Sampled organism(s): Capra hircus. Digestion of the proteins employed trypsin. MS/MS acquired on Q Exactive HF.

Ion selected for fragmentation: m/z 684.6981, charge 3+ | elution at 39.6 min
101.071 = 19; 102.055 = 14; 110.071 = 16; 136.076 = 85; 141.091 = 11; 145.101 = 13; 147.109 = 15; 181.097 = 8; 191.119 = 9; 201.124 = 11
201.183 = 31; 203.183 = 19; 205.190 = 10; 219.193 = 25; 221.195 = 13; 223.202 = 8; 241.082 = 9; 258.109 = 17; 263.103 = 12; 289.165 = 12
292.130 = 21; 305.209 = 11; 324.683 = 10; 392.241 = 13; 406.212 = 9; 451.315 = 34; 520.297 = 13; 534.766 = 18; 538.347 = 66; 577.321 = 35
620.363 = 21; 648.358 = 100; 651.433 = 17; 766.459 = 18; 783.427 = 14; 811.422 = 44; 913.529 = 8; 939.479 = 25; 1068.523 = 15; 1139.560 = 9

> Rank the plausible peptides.
(itraq8)-SQGAYQEAFDISK(itraq8)
Conf.: firm, 99%

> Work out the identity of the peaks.
m/z 648.36: b4
m/z 136.08: immonium Y
m/z 538.35: y2
m/z 811.42: b5
m/z 577.32: b3
m/z 451.32: y1
m/z 939.48: b6
m/z 292.13: internal-YQ
m/z 620.36: a4
m/z 101.07: immonium Q
m/z 766.46: y4
m/z 651.43: y3
m/z 258.11: internal-QE
m/z 1068.52: b7
m/z 102.06: immonium E
m/z 783.43: a5
m/z 392.24: b1
m/z 520.30: b2
m/z 263.10: internal-FD
m/z 305.21: intact tag
m/z 201.12: internal-IS
m/z 1139.56: b8
m/z 913.53: y5

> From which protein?
14-3-3 protein theta (YWHAQ, A0A452ECX7), residues 145 to 157; the same sequence is also encoded elsewhere (other genes: 2).

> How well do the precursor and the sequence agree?
Theoretical m/z = 684.7001, thus error = -2.9 ppm.